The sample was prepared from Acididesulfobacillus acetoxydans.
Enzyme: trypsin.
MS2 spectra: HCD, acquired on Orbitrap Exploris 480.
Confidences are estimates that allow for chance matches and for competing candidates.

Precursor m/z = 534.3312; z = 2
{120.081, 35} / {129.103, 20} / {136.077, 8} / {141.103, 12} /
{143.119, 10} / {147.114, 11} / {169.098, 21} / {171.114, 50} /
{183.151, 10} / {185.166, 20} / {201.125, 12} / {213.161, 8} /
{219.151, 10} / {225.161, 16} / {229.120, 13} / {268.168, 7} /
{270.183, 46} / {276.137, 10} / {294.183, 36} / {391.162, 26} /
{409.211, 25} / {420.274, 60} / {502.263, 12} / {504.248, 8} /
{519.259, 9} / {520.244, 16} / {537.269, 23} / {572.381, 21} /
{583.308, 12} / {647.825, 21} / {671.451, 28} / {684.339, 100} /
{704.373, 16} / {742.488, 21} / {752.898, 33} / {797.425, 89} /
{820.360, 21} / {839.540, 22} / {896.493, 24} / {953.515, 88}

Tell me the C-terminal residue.
K = lysine.

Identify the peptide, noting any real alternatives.
IDPAVAALLGK (99%)

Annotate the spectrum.
| m/z | ion |
|---|---|
| 129.10 | y1-H2O |
| 147.11 | y1 |
| 201.13 | a2 |
| 229.12 | b2 |
| 420.27 | y9^2 |
| 572.38 | y6 |
| 671.45 | y7 |
| 742.49 | y8 |
| 839.54 | y9 |
Looks chimeric with: IGVIFQDFK/2 at m/z 533.80, with b2 171.11, b3 270.18, y2 294.18, y3 409.21, y4 537.27, y5 684.34, y6 797.43, y7 896.49, y8 953.52